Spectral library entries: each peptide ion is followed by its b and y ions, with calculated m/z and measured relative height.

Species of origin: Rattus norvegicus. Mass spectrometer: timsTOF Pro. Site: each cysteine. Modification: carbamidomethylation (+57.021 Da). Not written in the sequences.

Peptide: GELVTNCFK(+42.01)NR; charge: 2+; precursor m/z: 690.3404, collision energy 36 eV
{300.155, 1.00} <b_3>
{399.224, 0.66} <b_4>
{459.267, 0.97} <y_3>
{500.271, 0.42} <b_5>
{606.336, 0.91} <y_4>
{614.314, 0.64} <b_6>
{766.366, 0.48} <y_5>
{774.345, 0.53} <b_7>
{880.409, 0.61} <y_6>
{981.457, 0.70} <y_7>
{1080.526, 0.55} <y_8>
{1193.609, 0.19} <y_9>

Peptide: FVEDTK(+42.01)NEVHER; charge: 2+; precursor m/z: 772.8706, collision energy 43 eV
{247.144, 0.18} <b_2>
{376.187, 0.46} <b_3>
{441.220, 0.56} <y_3>
{491.214, 1.00} <b_4>
{540.289, 0.46} <y_4>
{592.261, 0.27} <b_5>
{669.331, 0.37} <y_5>
{783.374, 0.87} <y_6>
{876.410, 0.44} <b_7>
{953.480, 0.34} <y_7>
{1005.452, 0.20} <b_8>
{1054.528, 0.49} <y_8>
{1104.521, 0.08} <b_9>
{1169.555, 0.41} <y_9>
{1298.597, 0.49} <y_10>

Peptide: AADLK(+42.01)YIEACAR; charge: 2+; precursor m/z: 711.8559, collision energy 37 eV
{246.156, 0.16} <y_2>
{258.108, 0.22} <b_3>
{371.193, 0.15} <b_4>
{406.187, 0.26} <y_3>
{477.224, 0.38} <y_4>
{541.298, 0.17} <b_5>
{606.266, 0.24} <y_5>
{704.361, 0.19} <b_6>
{719.350, 0.86} <y_6>
{817.445, 0.11} <b_7>
{882.414, 1.00} <y_7>
{946.488, 0.11} <b_8>
{1017.525, 0.05} <b_9>
{1052.519, 0.13} <y_8>
{1165.603, 0.10} <y_9>
{1280.630, 0.12} <y_10>